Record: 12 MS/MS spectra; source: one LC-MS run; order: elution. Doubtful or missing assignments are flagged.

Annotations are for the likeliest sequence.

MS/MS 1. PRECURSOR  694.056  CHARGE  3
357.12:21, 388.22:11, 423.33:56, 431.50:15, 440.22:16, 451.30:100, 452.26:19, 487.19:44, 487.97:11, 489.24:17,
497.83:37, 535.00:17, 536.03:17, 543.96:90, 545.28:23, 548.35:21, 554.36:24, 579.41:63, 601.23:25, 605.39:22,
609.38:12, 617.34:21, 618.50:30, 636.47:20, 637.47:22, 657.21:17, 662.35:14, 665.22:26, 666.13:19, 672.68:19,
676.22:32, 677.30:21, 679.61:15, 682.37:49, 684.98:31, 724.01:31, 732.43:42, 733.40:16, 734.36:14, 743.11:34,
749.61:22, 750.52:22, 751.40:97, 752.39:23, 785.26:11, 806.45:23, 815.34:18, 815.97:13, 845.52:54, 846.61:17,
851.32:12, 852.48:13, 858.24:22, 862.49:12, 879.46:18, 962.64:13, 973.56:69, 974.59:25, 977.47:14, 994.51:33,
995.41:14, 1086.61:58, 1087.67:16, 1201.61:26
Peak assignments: 451.30 y1, 579.41 y2, 751.40 y4, 879.46 y5, 440.22 y5^2+, 994.51 y6, 497.83 y6^2+, 554.36 y7^2+, 618.50 y8^2+, 617.34 b3, 845.52 b5, 973.56 b6, 487.19 b6^2+, 1086.61 b7, 543.96 b7^2+, 1201.61 b8, 815.34 b12^2+, 862.49 y5-17, 977.47 y6-17, 535.00 b7-18^2+, 684.98 b10-18^2+, 806.45 b12-18^2+, 732.43 b4 or y10^2+, 452.26 y1 M+1, 752.39 y4 M+1, 846.61 b5 M+1, 974.59 b6 M+1, 995.41 y6 M+1, 1087.67 b7 M+1
Candidates:
  (tmtpro)-ALQDLQLDQGN(deam)QK(tmtpro), probability 95%

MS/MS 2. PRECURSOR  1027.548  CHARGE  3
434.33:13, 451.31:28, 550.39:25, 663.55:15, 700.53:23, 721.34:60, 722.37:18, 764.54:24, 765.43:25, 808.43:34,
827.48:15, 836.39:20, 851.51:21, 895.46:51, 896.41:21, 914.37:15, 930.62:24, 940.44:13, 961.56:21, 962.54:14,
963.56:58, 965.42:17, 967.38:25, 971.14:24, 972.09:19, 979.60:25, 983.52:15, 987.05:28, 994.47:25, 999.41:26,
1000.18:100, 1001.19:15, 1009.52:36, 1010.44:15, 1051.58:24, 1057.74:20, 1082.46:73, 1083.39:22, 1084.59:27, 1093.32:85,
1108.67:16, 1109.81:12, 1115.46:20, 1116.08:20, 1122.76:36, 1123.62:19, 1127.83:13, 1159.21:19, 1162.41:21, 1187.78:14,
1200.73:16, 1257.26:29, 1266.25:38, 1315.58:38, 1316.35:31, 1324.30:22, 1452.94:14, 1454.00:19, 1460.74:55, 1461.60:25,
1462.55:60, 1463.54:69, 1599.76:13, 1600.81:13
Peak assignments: 451.31 y1, 550.39 y2, 663.55 y3, 764.54 y4, 851.51 y5, 979.60 y6, 1108.67 y7, 827.48 y9^2+, 1000.18 y12^2+, 1057.74 y13^2+, 1122.76 y14^2+, 1187.78 y15^2+, 1324.30 y17^2+, 434.33 b1, 836.39 b4, 967.38 b5, 1082.46 b6, 930.62 b10^2+, 987.05 b11^2+, 1051.58 b12^2+, 1115.46 b13^2+, 1159.21 b14^2+, 1266.25 b16^2+, 1315.58 b17^2+, 961.56 y6-18, 1200.73 b15-18^2+, 1257.26 b16-18^2+, 962.54 y6-18 M+1, 1083.39 b6 M+1, 1109.81 y7 M+1
Candidates:
  (tmtpro)-ESWEMN(deam)SEEK(tmtpro)LEQSTIVK(tmtpro), probability 99%

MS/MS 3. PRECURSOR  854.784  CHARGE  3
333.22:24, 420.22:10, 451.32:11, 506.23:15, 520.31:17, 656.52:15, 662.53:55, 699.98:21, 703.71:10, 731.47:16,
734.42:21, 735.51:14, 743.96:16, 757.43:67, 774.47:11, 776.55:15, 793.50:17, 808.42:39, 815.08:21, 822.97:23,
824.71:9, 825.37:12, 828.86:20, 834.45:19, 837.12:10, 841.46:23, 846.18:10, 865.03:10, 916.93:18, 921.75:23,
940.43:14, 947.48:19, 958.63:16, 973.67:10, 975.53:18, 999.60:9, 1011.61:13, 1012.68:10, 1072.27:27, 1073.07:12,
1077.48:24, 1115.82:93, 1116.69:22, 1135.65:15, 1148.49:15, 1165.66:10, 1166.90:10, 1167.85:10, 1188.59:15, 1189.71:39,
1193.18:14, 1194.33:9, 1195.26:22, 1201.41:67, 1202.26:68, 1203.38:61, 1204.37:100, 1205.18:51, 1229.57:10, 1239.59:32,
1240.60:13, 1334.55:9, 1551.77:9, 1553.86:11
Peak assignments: 333.22 y3, 834.45 y7, 947.48 y8, 1239.59 y10, 958.63 y13^2+, 1072.27 y15^2+, 420.22 b1, 776.55 b4, 662.53 b6^2+, 743.96 b7^2+, 808.42 b8^2+, 865.03 b9^2+, 921.75 b10^2+, 1115.82 b13^2+, 1240.60 y10 M+1
Candidates:
  (tmtpro)-N(deam)LNEK(tmtpro)DYELLC(cam)LDGTR, probability 85%
  (tmtpro)-NLN(deam)EK(tmtpro)DYELLC(cam)LDGTR, probability 15%
Localization is not certain.

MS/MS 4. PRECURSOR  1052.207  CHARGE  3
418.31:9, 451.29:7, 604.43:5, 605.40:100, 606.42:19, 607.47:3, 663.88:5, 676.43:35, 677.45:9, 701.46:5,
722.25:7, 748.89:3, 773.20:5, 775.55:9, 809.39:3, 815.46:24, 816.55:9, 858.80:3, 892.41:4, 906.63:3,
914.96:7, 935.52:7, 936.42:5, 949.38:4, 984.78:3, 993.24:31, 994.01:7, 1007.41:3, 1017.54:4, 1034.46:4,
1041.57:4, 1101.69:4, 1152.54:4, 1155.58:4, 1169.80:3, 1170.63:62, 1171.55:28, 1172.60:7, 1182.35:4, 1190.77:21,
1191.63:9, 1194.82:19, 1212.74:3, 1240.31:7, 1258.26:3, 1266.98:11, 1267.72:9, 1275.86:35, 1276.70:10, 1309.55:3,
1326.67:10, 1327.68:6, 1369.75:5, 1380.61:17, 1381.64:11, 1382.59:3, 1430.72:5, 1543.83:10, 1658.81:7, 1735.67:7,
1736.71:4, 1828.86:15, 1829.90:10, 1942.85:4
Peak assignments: 451.29 y1, 605.40 y3, 676.43 y4, 775.55 y5, 935.52 y6, 1212.74 y8, 1326.67 y9, 663.88 y9^2+, 748.89 y11^2+, 993.24 y15^2+, 418.31 b1, 701.46 b4, 815.46 b5, 1041.57 b7, 1267.72 b9, 1430.72 b10, 1543.83 b11, 1658.81 b12, 1828.86 b14, 914.96 b14^2+, 1942.85 b15, 1190.77 b18^2+, 1240.31 b19^2+, 1275.86 b20^2+, 1152.54 b8-18, 1101.69 b17-18^2+, 1170.63 b8 or y18^2+, 1266.98 b20-18^2+ or b20-17^2+, 606.42 y3 M+1, 677.45 y4 M+1, 816.55 b5 M+1, 936.42 y6 M+1, 1327.68 y9 M+1, 1829.90 b14 M+1
Candidates:
  (tmtpro)-LGPENPEEPYLDGINYNC(cam)VAPGK(tmtpro), probability 99%

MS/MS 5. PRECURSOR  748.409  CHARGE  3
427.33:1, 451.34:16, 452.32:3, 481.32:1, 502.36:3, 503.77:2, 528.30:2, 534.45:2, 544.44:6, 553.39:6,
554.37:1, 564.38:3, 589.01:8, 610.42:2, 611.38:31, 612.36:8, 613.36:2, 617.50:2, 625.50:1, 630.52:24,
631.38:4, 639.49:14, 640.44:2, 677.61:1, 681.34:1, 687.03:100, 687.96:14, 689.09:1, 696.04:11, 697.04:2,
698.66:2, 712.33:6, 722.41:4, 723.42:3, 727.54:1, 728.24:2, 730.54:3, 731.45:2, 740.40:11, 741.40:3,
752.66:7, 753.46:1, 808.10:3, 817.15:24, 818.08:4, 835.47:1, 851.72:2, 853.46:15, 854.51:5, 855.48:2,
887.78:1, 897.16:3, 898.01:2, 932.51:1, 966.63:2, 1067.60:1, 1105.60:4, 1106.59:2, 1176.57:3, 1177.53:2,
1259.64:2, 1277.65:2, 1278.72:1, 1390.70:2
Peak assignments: 451.34 y1, 611.38 y2, 740.40 y3, 853.46 y4, 1105.60 b7, 553.39 b7^2+, 1176.57 b8, 589.01 b8^2+, 1277.65 b9, 639.49 b9^2+, 1390.70 b10, 696.04 b10^2+, 752.66 b11^2+, 817.15 b12^2+, 897.16 b13^2+, 722.41 y3-18, 544.44 b7-18^2+, 630.52 b9-18^2+, 687.03 b10-18^2+, 808.10 b12-18^2+, 452.32 y1 M+1, 612.36 y2 M+1, 741.40 y3 M+1, 854.51 y4 M+1, 1106.59 b7 M+1, 1177.53 b8 M+1, 1278.72 b9 M+1
Candidates:
  (tmtpro)-LQDEDTVATLLEC(cam)K(tmtpro), probability 99%

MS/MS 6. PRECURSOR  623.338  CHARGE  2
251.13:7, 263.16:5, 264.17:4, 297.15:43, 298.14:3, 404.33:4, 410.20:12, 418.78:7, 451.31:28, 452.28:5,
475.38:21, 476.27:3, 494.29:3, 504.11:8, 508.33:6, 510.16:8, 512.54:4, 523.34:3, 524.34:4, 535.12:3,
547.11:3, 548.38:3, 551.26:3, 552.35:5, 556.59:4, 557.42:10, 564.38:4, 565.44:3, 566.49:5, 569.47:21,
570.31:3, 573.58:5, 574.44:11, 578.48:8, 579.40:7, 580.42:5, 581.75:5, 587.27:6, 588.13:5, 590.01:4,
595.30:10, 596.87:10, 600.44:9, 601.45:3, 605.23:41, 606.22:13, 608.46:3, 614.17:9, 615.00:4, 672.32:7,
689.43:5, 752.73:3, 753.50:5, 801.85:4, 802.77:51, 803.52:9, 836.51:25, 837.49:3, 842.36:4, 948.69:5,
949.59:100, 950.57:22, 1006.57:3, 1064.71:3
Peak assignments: 297.15 y2, 410.20 y3, 672.32 y5, 842.36 y7, 404.33 b1, 574.44 b3, 689.43 b4, 836.51 b5, 949.59 b6, 1064.71 b7, 557.42 y4 or b3-17, 614.17 parent-18^2+, 837.49 b5 M+1, 950.57 b6 M+1
Candidates:
  (tmtpro)-VGIDFLN(deam)Y, probability 98%

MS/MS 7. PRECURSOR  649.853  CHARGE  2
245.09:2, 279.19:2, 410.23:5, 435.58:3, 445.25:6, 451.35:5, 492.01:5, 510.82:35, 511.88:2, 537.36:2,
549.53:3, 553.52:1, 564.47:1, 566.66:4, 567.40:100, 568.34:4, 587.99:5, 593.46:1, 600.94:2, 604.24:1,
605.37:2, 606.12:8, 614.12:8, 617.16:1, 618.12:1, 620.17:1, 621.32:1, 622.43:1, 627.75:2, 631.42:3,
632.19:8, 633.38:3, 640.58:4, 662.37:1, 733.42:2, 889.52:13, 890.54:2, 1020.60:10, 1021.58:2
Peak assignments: 279.19 y2, 410.23 y3, 733.42 b4, 889.52 b6, 1020.60 b7, 890.54 b6 M+1, 1021.58 b7 M+1
Candidates:
  (tmtpro)-DELAGVMIF, probability 85%

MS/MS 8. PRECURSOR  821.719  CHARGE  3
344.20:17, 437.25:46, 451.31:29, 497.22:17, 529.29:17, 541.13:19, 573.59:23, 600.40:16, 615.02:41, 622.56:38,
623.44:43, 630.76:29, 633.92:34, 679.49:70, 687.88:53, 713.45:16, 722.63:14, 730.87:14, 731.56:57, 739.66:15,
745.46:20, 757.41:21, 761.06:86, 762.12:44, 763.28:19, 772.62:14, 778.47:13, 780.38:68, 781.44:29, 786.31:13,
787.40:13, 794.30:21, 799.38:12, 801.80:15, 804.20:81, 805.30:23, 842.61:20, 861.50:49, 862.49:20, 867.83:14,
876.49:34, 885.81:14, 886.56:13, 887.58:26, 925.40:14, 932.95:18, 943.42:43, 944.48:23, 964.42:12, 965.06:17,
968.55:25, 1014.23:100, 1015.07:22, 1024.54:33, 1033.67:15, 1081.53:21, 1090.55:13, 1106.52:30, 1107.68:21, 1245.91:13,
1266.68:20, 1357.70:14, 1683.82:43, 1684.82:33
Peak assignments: 437.25 y4, 780.38 y7, 943.42 y8, 1106.52 y9, 861.50 b6, 1024.54 b7, 1081.53 b8, 615.02 b9^2+, 1357.70 b10, 679.49 b10^2+, 761.06 b11^2+, 1683.82 b12, 842.61 b12^2+, 964.42 b14^2+, 1014.23 b15^2+, 925.40 y8-18, 781.44 y7 M+1, 862.49 b6 M+1, 944.48 y8 M+1, 1107.68 y9 M+1, 1684.82 b12 M+1
Candidates:
  (tmtpro)-DLGDGVYGFEYYPM(ox)VPGTY, probability 80%
  (tmtpro)-DLGDGVYGFEYYP(ox)MVPGTY, probability 10%
Localization is not certain.

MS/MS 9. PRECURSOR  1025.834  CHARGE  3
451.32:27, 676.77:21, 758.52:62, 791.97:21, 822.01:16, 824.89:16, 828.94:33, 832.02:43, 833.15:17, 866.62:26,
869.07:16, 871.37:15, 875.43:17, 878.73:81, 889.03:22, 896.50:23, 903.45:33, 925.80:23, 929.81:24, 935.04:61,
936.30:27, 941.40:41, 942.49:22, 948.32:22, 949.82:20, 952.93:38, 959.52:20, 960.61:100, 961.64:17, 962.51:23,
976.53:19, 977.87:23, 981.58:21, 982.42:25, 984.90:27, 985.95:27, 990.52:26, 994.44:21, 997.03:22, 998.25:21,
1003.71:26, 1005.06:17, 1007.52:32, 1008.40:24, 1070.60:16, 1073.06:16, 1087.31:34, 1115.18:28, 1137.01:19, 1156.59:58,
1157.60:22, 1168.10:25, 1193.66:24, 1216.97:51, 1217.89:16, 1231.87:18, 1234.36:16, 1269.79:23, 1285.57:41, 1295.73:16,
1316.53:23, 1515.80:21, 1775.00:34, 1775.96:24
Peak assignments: 903.45 y8, 1156.59 y11, 1285.57 y12, 1515.80 b10, 758.52 b10^2+, 960.61 b13^2+, 1087.31 b16^2+, 832.02 b11^2+ or y7, 1157.60 y11 M+1
Candidates:
  (tmtpro)-ANPVFDYQLYFQEPGVAEAELEQN, probability 90%

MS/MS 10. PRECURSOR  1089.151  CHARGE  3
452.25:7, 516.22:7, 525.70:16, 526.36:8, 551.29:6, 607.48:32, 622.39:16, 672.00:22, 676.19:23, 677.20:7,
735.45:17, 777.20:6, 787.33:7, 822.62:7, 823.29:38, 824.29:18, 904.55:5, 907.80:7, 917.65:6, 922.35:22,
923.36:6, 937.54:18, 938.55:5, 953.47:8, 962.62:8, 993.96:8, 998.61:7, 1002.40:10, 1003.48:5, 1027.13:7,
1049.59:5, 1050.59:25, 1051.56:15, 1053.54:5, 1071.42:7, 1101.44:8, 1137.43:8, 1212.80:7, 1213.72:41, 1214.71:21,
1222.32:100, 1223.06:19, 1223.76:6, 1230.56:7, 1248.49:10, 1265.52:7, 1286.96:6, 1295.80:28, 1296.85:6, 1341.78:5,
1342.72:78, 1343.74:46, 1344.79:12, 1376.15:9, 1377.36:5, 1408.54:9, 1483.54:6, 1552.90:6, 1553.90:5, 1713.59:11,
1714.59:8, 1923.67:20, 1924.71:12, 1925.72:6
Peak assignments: 516.22 y4, 676.19 y5, 823.29 y6, 922.35 y7, 1137.43 y9, 1483.54 y12, 1713.59 y14, 1923.67 y16, 452.25 b1, 551.29 b2, 622.39 b3, 735.45 b4, 822.62 b5, 937.54 b6, 1050.59 b7, 1213.72 b8, 607.48 b8^2+, 1342.72 b9, 672.00 b9^2+, 1552.90 b11, 1222.32 b19^2+, 1295.80 b20^2+, 1248.49 y10-18, 1408.54 y11-18, 953.47 y16-18^2+, 677.20 y5 M+1, 824.29 y6 M+1, 923.36 y7 M+1, 938.55 b6 M+1, 1051.56 b7 M+1, 1214.71 b8 M+1, 1343.74 b9 M+1, 1553.90 b11 M+1, 1714.59 y14 M+1, 1924.71 y16 M+1
Candidates:
  (tmtpro)-FVAISDLYEPIDDGC(cam)ESQVFC(cam)SC(cam)SY, probability 98%

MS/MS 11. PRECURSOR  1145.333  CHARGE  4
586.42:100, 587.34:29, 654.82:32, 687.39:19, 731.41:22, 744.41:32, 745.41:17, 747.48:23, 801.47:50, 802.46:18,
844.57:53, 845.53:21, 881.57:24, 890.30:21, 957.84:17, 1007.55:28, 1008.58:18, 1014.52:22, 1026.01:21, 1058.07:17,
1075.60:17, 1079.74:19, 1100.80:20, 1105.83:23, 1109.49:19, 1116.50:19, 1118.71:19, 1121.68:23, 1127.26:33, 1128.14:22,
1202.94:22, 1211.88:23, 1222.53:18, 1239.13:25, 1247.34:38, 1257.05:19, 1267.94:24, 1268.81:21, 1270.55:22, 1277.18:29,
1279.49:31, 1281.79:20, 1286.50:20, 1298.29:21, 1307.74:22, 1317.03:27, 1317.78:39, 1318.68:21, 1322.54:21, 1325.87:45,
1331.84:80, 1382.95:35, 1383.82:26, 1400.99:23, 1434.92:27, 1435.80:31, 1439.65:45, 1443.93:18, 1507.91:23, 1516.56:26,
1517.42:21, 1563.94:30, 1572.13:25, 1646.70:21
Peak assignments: 586.42 y5, 687.39 y6, 744.41 y7, 801.47 y8, 1443.93 y28^2+, 1507.91 y29^2+, 1572.13 y31^2+, 731.41 b4, 844.57 b5, 1007.55 b6, 1121.68 b7, 1307.74 b8, 1435.80 b9, 1563.94 b11, 1247.34 b20^2+, 1382.95 b23^2+, 1439.65 b24^2+, 1434.92 y28-18^2+, 1281.79 b21-18^2+, 1516.56 b26-18^2+, 587.34 y5 M+1, 745.41 y7 M+1, 802.46 y8 M+1, 845.53 b5 M+1, 1008.58 b6 M+1
Candidates:
  (tmtpro)-QGQIIYNWQGAQSTQDEVAASAILTAQLDEELGGTPVQSR via the M+1 peak, probability 85%

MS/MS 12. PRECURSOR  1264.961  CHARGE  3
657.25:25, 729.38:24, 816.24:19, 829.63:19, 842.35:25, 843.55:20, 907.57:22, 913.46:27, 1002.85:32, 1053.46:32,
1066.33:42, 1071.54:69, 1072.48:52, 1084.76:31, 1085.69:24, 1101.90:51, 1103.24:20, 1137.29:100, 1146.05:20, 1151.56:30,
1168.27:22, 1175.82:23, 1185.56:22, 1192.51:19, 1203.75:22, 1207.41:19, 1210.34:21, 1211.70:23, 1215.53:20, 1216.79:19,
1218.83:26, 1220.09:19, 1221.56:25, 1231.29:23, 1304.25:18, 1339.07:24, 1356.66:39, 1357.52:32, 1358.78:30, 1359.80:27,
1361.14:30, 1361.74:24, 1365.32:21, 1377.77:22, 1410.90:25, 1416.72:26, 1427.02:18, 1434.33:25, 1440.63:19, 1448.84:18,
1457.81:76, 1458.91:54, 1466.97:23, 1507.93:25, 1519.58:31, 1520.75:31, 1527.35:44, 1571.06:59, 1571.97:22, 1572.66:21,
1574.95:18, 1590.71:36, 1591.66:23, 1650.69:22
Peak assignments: 842.35 y7, 913.46 y8, 1071.54 y10, 1358.78 b10, 1457.81 b11, 1571.06 b12, 1066.33 b18^2+, 1101.90 b19^2+, 1137.29 b20^2+, 1218.83 b21^2+, 1304.25 b23^2+, 1361.14 b24^2+, 1572.66 y15-17, 1072.48 y10 M+1, 1359.80 b10 M+1, 1458.91 b11 M+1, 1571.97 b12 M+1
Candidates:
  (tmtpro)-VLVNLSEDALVLSSEEGAAAYNGIGTATN(deam)GSFC(cam)R via the M+2 peak, probability 60%

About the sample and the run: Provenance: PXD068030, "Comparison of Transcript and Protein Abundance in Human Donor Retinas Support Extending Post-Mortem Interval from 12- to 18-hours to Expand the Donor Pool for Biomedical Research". Sample source (organism): Homo sapiens. Conditions of this sample: material: retina (macular punch inferior to fovea); mixed in multiplex: post-mortem interval 12 h and 18 h, 7 donors; fraction: high pH fraction 23% acetonitrile. enzyme=trypsin. Instrument: Orbitrap Eclipse, CID. Fragments were measured at unit resolution, so match them within 0.5 m/z.